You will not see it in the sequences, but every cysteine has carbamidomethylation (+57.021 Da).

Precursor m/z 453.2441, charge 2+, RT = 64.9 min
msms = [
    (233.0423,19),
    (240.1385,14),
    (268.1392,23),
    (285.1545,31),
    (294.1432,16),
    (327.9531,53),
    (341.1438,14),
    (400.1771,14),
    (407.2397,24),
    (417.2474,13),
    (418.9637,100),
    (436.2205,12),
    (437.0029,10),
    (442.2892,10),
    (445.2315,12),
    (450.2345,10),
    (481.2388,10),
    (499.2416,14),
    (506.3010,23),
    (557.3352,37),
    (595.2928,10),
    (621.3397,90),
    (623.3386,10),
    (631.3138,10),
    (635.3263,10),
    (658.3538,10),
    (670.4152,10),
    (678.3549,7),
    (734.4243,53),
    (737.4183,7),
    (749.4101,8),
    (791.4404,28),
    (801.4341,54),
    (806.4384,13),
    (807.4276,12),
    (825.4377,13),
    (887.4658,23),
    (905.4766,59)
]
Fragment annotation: 294.1432 y2 | 407.2397 y3 | 506.3010 y4 | 621.3397 y5 | 734.4243 y6 | 791.4404 y7 | 285.1545 b3 | 400.1771 b4 | 499.2416 b5 | 670.4152 y6-CH4SO | 481.2388 b5-H2O | 905.4766 precursor
Possible identities:
- NGLDVLM[Oxidation]K [99%]
Modified residues: oxidation on M7
Molecular formula: C38H68N10O13S
Error: +5.3 ppm
Share of listed intensity explained: 42%
Backbone bonds with an ion: 6 of 7
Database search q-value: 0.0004
Species: Xenopus laevis
Precursor neutral mass: 904.474 Da
Order not shown by the fragments: M7-K8

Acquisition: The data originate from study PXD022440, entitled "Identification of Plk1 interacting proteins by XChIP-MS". Biological source: Xenopus laevis. Sample details: material: chromatin immunoprecipitate from sperm nuclei replicated in egg extract; extract: formaldehyde cross-linked chromatin immunoprecipitation, in-gel tryptic digest. Protease used: trypsin. The mass spectrometer used for acquisition was TripleTOF 4600.